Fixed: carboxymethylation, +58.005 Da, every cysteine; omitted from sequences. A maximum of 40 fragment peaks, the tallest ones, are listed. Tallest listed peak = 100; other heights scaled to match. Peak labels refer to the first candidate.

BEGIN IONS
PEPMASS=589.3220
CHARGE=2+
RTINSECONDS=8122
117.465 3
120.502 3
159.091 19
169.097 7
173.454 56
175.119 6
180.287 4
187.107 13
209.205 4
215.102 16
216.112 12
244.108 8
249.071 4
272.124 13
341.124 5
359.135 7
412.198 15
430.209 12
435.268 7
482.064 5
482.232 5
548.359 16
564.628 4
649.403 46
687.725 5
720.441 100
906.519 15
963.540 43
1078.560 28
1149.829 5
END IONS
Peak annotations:
175.119 → y1 +R
435.268 → y3 +FL
548.359 → y4 +L
649.403 → y5 +T
720.441 → y6 +A
906.519 → y7 +W
963.540 → y8 +G
1078.560 → y9 +D
215.102 → b2 +VD
272.124 → b3 +G
187.107 → a2
216.112 → int(GW-CO)
244.108 → int(GW)
359.135 → int(DGW)
159.091 → immonium W
Match: VDGWATLFLR
Match probability: 0.99
Mods: none
Molecular formula: C56H84N14O14
Monoisotopic mass: 1176.6291 Da
Precursor error: +0.3 ppm
Matched intensity: 72%
Cleavages seen: 8 of 9
Organism: Mus musculus

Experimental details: Sample source (organism): Mus musculus. Digestion of the proteins employed trypsin. Instrument | Orbitrap Fusion.